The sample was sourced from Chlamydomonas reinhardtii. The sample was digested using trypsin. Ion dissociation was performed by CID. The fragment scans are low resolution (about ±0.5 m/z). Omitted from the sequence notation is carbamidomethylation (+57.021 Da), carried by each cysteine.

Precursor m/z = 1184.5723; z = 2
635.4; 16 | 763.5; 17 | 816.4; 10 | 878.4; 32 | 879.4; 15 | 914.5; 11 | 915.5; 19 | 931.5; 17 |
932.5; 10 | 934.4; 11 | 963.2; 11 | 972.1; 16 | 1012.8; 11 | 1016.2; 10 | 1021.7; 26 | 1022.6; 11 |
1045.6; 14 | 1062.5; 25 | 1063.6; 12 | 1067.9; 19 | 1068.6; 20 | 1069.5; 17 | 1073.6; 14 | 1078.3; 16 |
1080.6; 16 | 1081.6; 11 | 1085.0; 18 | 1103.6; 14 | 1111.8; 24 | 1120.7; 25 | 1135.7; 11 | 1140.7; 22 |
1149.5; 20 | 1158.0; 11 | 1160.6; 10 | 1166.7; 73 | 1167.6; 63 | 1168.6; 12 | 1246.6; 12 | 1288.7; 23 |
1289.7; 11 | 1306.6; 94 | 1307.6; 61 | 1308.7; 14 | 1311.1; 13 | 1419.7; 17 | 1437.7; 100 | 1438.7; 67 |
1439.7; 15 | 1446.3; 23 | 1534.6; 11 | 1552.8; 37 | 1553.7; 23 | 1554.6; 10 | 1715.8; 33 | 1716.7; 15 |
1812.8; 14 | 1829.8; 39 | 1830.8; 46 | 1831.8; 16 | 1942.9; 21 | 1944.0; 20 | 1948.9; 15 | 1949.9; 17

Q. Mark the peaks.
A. y6 or b6-H2O = 635.4 | y7 = 763.5 | b7 = 816.4 | y8 = 878.4 | y8 13C = 879.4 | b8-NH3 = 914.5 | y16++ = 915.5 | b8 = 931.5 | b8 13C = 932.5 | y17++ = 972.1 | y18++ = 1021.7 | b9-NH3 = 1045.6 | b9 = 1062.5 | b9 13C = 1063.6 | y19++ = 1078.3 | y10 = 1080.6 | y10 13C = 1081.6 | b20++ = 1111.8 | b11 = 1288.7 | b11 13C = 1289.7 | y12 = 1306.6 | y12 13C = 1307.6 | y13 = 1437.7 | y13 13C = 1438.7 | y14 = 1552.8 | y14 13C = 1553.7 | y15 = 1715.8 | y15 13C = 1716.7 | y16-NH3 = 1812.8 | y16 = 1829.8 | y16 13C = 1830.8 | y17 = 1942.9 | y17 13C = 1944.0 | b17 = 1948.9 | b17 13C = 1949.9

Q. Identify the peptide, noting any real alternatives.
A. {"VNIVINYDMPESDDKSKGESK": "99%"}

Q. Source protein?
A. RNA helicase (CHLRE_17g719000v5, A8JIJ1), residues 351 to 371.

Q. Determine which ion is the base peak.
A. The m/z 1437.7 peak is y13, meaning the last 13 residues (MPESDDKSKGESK), charge 1+.